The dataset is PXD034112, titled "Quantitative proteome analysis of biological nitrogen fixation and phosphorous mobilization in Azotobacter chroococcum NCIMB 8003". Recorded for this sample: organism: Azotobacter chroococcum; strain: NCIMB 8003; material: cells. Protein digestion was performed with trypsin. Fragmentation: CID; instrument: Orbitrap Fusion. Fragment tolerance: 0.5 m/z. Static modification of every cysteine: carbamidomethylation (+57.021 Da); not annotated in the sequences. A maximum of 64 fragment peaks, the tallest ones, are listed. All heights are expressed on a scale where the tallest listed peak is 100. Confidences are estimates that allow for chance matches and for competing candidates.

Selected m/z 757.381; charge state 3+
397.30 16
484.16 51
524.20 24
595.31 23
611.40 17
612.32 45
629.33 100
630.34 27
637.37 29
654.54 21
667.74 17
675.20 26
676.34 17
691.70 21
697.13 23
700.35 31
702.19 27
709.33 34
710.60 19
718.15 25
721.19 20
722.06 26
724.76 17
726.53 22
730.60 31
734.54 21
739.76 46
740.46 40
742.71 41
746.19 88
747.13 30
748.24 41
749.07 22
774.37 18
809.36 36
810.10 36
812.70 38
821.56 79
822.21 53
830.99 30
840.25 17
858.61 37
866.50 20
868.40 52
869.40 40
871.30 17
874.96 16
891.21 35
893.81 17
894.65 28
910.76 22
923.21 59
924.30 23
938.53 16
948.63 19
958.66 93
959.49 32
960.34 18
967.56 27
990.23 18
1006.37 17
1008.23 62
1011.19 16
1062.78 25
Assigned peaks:
397.30: y3
484.16: y4
629.33: b6
630.34: b6 M+1
691.70: y13(2+)
702.19: b13(2+)
726.53: b7
730.60: b14(2+)
821.56: y15(2+)
858.61: b16(2+)
868.40: y8
871.30: y16(2+) or b8-H2O
967.56: y9
1062.78: b20(2+)
Best hit: SQVTNVPYGDLEVGQQASYSK (prob. 90%)
PTMs: none
Elemental formula: C98H152N26O36
Calculated mass: 2269.0863 Da
Matched intensity: 26%
Backbone bonds with an ion: 10 of 20
Stretches of unproven order: S1-V6, G9-E12, Y19-S20